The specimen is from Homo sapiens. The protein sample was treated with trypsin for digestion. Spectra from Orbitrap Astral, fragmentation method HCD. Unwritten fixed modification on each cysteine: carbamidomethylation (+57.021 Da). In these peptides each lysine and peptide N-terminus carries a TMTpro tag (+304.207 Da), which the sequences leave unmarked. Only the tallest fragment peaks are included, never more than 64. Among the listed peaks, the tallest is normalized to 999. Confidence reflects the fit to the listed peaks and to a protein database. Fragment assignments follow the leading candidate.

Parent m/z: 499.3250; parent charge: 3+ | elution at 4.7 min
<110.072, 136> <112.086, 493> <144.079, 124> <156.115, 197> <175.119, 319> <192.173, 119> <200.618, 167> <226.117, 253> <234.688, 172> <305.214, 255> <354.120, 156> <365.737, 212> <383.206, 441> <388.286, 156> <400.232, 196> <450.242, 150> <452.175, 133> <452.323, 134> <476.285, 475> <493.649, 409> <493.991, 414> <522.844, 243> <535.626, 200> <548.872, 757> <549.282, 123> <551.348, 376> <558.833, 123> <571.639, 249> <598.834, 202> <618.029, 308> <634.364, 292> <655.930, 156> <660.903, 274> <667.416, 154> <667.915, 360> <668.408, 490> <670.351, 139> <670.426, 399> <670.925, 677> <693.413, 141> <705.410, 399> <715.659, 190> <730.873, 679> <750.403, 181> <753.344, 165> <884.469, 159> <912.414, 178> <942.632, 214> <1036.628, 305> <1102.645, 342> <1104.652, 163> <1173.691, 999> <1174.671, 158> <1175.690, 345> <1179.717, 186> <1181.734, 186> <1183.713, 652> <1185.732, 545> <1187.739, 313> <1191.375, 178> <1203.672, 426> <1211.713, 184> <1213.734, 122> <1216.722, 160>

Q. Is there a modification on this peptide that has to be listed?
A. No modifications to list.

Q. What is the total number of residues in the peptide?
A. 7 residues in total.

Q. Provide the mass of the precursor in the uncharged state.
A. It is 1494.953 Da, since (m/z − 1.00728) × 3 gives that value.

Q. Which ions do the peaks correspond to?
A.
ion	m/z
imm R-NH3	112.086
y1	175.119
y3²⁺	200.618
tag ion	305.214
y3-NH3	383.206
y3	400.232
precursor-NH3³⁺	493.649
y6²⁺	522.844
b4²⁺	548.872
b2	551.348

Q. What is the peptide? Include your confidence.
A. FVLKPQR
Assignment confidence: 85%

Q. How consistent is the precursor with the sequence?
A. Calculated m/z 499.3250 implies an error of 0.0 ppm.

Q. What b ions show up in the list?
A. b2 and b4.

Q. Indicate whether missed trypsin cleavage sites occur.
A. Count: 0.

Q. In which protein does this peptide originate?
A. Glutathione synthetase (GSS, P48637), residues 361 to 367.